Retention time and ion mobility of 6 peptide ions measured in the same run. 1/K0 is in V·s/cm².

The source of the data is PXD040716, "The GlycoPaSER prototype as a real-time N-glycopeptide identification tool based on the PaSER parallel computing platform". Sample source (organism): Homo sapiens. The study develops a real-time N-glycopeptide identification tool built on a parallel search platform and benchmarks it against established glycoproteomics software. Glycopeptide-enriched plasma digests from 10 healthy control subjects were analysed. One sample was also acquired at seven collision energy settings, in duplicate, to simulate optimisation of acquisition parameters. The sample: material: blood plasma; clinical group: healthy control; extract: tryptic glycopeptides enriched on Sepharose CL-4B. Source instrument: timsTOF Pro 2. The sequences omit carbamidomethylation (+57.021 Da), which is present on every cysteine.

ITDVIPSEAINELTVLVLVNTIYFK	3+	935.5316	28.1	1.135
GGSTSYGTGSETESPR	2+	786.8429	4.6	0.943
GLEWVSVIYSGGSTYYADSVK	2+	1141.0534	20.6	1.231
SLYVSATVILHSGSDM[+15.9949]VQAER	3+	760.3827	16.3	1.020
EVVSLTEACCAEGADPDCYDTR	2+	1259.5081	13.1	1.219
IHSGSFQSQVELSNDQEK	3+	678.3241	10.6	0.902